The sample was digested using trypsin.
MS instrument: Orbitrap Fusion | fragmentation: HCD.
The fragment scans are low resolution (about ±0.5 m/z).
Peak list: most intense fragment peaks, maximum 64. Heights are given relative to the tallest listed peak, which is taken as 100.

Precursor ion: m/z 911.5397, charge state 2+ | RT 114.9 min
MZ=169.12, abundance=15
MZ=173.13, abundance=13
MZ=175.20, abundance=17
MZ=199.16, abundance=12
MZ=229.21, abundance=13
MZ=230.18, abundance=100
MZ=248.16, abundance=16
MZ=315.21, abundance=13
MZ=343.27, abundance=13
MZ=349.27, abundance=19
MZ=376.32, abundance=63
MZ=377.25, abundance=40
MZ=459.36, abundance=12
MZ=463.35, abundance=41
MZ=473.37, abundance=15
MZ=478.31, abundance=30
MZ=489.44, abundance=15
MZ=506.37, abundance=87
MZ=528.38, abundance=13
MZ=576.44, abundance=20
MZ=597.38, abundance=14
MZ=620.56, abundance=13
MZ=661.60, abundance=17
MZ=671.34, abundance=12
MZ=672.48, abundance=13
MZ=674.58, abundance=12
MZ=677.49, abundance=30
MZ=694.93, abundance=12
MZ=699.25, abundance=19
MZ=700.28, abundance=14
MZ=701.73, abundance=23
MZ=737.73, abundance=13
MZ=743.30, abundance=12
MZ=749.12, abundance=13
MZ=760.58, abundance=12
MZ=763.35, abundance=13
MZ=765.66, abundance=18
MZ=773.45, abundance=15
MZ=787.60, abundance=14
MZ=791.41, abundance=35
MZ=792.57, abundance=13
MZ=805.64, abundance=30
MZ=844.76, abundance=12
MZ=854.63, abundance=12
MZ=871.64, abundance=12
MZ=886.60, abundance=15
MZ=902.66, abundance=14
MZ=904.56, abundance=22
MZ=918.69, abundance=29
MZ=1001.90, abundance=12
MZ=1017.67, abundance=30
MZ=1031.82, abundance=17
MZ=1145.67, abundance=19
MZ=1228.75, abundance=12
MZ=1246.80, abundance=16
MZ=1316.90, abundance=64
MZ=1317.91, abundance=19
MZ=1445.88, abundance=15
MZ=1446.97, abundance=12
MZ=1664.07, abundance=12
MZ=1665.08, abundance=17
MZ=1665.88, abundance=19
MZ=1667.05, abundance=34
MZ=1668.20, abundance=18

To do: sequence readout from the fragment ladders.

The precursor, m/z 911.5397 with charge state 2+, has neutral mass 1821.065 Da.

The y series is read from the C-terminus and starts from water plus a proton (19.018):
y1 376.32: +357.30 = K(+229.16)
y2 463.35: +87.03 = S
y3 576.44: +113.09 = L/I
y4 677.49: +101.05 = T
y5 805.64: +128.15 = Q
y6 918.69: +113.05 = L/I
y7 1031.82: +113.13 = L/I
y 1316.90: +285.08 = possibly E + R, or V + W
y 1445.88: +128.98 = E
Step from the final y ion to the whole peptide (MH+): 376.19 = F with the terminal +229.16

In the b series, reading runs from the N-terminus and begins at a proton (1.007):
b2 506.37: +505.36 = possibly E + F, or E + M(+15.99), or L/I + Y, after taking off the terminal +229.16
b 791.41: +285.04 = possibly E + R, or V + W
b 904.56: +113.15 = L/I
b 1017.67: +113.11 = L/I
b 1145.67: +128.00 = Q
b 1246.80: +101.13 = T
Between the last b ion and the whole peptide (MH+ - H2O): 557.26 = a stretch that the mass alone does not identify

What the steps support is [TMT6plex]-FE<285.04>LLQTLSK[TMT6plex]; they leave the rest open. Mass does not tell L from I, so L stands for either.

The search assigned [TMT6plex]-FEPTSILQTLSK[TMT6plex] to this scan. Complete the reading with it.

285.04 = PTS (calculated 285.132)
The peptide's calculated mass is 1821.065 Da.

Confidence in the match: 99%
Ions assigned: y1+ (376.32); y2+ (463.35); y3+ (576.44); y4+ (677.49); y5+ (805.64); y6+ (918.69); y7+ (1031.82); y10+ (1316.90); y11+ (1445.88); b2+ (506.37); b5+ (791.41); b6+ (904.56); b7+ (1017.67); b8+ (1145.67); b9+ (1246.80); y5-H2O+ (787.60); b5-H2O+ (773.45); b6-H2O+ (886.60); b9-H2O+ (1228.75); a1+ (349.27); a2+ (478.31); parent-H2O++ (902.66); b5+ M+1 (792.57); y10+ M+1 (1317.91); y11+ M+1 (1446.97)